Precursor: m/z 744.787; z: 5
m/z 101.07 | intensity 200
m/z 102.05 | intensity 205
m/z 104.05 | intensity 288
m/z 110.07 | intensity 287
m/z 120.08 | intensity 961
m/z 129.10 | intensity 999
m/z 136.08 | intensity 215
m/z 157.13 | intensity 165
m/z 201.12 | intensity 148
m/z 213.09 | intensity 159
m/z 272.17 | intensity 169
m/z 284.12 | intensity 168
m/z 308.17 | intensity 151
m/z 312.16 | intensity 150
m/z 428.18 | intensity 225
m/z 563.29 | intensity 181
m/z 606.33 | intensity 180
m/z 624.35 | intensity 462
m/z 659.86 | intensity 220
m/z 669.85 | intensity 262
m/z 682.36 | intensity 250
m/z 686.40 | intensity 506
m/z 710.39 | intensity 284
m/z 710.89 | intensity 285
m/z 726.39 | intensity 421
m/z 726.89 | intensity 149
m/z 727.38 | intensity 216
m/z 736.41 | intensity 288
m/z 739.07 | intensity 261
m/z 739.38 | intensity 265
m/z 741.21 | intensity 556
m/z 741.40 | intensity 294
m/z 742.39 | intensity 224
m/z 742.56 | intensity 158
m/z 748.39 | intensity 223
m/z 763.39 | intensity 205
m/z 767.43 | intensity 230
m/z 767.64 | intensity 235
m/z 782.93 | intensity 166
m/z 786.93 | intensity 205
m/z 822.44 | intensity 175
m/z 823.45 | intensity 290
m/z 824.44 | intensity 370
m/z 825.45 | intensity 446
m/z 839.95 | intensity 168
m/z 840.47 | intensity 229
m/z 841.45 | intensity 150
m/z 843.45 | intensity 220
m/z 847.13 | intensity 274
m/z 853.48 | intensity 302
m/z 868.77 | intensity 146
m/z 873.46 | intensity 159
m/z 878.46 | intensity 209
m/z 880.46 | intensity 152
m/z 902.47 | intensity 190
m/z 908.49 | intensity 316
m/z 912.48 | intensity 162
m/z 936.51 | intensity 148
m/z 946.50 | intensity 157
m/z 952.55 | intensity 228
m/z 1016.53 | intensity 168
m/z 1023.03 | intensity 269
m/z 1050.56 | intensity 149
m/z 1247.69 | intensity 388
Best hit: GAKPIASLDVFCFGAPDTNPADITAPDVIHPLGIMR, 0.90
Mods: none
Chemical formula: C167H263N43O49S2
From protein: Phosphoribosylformylglycinamidine synthase subunit PurL (purL, B2UP02)
Position in protein: 164-199
Protein's organism: Akkermansia muciniphila
Precursor neutral mass: 3718.899 Da
What each peak is:
120.08 b3-H2O++
686.40 y6
624.35 y11++
1247.69 y11
824.44 y15++
908.49 y17++
853.48 b9
823.45 y7
104.05 immonium M
110.07 immonium H
710.89 y13++ isotope
710.39 y13++
739.38 b15++
952.55 b10
428.18 internal-PDTN
748.39 y21+++
659.86 y12++
101.07 a2
284.12 internal-APD
312.16 internal-PDV

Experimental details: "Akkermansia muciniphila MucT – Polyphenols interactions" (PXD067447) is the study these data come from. Biological source: Akkermansia muciniphila ATCC BAA-835. Sample conditions: strain: MucT (ATCC BAA-835); material: cells; medium: basal medium; treatment: vehicle control; time: 21 h. The protein sample was treated with trypsin for digestion. Measured on Orbitrap Exploris 480 (HCD).